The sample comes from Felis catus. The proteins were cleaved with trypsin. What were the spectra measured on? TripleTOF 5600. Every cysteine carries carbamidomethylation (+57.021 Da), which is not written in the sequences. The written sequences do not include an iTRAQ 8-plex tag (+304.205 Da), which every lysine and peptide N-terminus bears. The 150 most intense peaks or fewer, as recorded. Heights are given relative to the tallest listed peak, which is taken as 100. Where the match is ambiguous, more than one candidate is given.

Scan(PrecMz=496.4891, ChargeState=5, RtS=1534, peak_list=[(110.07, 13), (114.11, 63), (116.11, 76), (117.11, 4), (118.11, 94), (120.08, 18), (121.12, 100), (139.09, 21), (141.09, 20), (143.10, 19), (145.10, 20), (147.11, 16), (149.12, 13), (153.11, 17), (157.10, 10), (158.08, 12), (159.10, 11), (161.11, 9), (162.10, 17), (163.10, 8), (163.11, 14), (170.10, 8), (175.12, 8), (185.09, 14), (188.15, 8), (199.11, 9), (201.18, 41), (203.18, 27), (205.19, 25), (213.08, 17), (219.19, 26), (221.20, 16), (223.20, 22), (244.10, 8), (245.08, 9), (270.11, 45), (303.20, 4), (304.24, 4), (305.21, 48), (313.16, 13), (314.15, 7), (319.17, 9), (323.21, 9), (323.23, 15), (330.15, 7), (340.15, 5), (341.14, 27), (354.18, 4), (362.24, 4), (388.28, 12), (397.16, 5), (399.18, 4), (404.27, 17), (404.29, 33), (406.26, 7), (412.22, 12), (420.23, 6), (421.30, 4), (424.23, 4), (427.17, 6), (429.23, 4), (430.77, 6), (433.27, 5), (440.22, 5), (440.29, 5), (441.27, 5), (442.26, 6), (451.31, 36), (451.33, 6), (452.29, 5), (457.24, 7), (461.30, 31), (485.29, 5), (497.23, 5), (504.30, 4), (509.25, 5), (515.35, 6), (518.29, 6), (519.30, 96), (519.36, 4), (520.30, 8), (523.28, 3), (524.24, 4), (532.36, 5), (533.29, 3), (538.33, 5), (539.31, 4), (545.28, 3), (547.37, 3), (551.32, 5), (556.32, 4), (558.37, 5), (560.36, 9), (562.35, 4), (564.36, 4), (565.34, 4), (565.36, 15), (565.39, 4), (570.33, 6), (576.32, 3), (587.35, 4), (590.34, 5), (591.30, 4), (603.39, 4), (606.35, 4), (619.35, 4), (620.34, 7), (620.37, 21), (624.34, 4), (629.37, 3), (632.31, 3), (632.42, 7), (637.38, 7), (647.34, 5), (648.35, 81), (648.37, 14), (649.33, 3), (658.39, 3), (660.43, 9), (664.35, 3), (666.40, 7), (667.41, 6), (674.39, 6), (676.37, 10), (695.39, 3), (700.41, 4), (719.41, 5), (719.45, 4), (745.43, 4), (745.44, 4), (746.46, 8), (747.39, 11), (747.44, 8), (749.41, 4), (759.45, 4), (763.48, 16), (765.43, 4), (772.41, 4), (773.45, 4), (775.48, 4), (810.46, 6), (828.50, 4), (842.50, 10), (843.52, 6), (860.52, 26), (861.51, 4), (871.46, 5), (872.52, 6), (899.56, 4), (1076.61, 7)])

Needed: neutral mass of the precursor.
A neutral mass of 2477.409 Da follows from (m/z − 1.00728) × 5.

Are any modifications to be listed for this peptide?
Modifications to report: none.

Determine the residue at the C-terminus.
Lysine, i.e. K.

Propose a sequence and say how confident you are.
VDEVPDGAVKPPTNK (99%)

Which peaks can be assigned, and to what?
114.11	tag reporter
116.11	tag reporter
117.11	tag reporter
118.11	tag reporter
121.12	tag reporter
270.11	internal PDG
305.21	intact tag
341.14	internal PDGA
404.29	b1
440.22	internal PDGAV
451.31	y1
519.30	b2
565.36	y2
648.35	b3
660.43	internal GAVK
666.40	y3
745.44	y4-18
763.48	y4
842.50	y5-18
860.52	y5

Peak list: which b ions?
b1, b2 and b3.

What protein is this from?
PC4 and SFRS1-interacting protein (PSIP1, Q66T72), residues 25 to 39.

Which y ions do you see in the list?
y1, y2, y3, y4 and y5.